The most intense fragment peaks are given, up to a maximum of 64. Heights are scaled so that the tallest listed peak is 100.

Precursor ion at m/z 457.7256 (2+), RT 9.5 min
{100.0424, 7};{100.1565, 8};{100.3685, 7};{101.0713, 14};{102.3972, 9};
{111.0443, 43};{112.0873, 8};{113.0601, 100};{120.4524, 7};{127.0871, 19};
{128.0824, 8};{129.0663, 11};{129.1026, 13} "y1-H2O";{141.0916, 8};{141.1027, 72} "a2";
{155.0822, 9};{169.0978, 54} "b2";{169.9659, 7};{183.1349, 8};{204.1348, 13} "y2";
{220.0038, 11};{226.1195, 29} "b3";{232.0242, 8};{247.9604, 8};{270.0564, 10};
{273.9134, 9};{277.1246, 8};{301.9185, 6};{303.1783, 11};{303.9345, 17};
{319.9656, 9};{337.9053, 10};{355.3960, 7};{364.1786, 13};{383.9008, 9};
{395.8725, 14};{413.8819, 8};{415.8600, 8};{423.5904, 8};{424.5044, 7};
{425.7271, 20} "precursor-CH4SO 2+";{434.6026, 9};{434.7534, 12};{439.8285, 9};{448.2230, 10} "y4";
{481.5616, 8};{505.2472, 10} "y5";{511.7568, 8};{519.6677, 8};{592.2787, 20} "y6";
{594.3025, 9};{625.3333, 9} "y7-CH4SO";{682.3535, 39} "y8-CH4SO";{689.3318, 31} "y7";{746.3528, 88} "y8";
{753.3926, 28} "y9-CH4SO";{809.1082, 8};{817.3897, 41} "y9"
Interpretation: PAGPSGPM(+15.99)GK [65%] / PAGPSGP(+15.99)MGK [30%]
The site of the modification is ambiguous.
Neutral mass: 913.437 Da

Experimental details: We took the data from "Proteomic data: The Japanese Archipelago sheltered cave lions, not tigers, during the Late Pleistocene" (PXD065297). Sample details: organism: Panthera leo; material: bone; setting: modern museum specimen; extract: ammonium bicarbonate extraction, trypsin digestion. Digestion was done with trypsin. Fragmentation by HCD; spectra measured on Orbitrap Exploris 480.